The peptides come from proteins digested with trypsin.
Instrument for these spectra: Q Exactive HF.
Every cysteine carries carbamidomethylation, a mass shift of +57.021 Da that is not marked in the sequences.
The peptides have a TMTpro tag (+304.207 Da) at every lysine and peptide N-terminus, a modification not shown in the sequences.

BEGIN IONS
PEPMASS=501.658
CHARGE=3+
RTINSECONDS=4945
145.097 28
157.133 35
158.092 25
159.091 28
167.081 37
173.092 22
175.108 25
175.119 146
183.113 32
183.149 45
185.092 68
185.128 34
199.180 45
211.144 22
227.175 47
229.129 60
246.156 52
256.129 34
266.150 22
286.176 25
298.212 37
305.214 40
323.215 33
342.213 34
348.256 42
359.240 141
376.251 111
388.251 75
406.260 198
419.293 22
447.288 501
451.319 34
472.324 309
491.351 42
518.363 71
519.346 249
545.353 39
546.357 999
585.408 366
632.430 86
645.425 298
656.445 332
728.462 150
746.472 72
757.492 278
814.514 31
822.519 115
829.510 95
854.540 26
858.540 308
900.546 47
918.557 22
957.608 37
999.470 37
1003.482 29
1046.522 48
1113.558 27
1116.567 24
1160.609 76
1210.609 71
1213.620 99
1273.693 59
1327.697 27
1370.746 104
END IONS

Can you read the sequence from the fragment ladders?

Taking the precursor at m/z 501.658 with its charge of 3+, we get a neutral mass of 1501.952 Da.

Beginning at water plus a proton (19.018), read the y ions from the C-terminus:
y1 175.119: +156.101 = R
y2 246.156: +71.037 = A
y3 359.240: +113.084 = L/I
y4 472.324: +113.084 = L/I
y5 585.408: +113.084 = L/I
y6 656.445: +71.037 = A
y7 757.492: +101.047 = T
y8 858.540: +101.048 = T
y9 957.608: +99.068 = V
Last y ion to MH+: 545.35 = a gap (could be L/I + Q, after taking off the terminal +304.21, in either order)

Take a proton (1.007) as the start and read the b series from the N-terminus:
b1 376.251: +375.244 = A with the terminal +304.21
b2 447.288: +71.037 = A
b3 546.357: +99.069 = V
b4 645.425: +99.068 = V
b5 746.472: +101.047 = T
b7 918.557: +172.085 = a gap (could be A + T, in either order)

The match is AAVVTTAILIAR (calculated mass 1501.952 Da). The ladders do not distinguish L from I.

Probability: 99%
Peak annotations:
145.097: internal-TA-CO
157.133: internal-AI-CO
158.092: y1-NH3
173.092: internal-TA
175.119: y1
185.128: internal-AI
199.180: internal-IL-CO
227.175: internal-IL
229.129: y2-NH3
246.156: y2
286.176: internal-TAI
298.212: internal-AIL
305.214: whole tag
342.213: y3-NH3
348.256: a1
359.240: y3
376.251: b1
419.293: a2
447.288: b2
472.324: y4
518.363: a3
546.357: b3
585.408: y5
645.425: b4
656.445: y6
728.462: b5-H2O
746.472: b5
757.492: y7
829.510: b6-H2O
858.540: y8
900.546: b7-H2O
918.557: b7
957.608: y9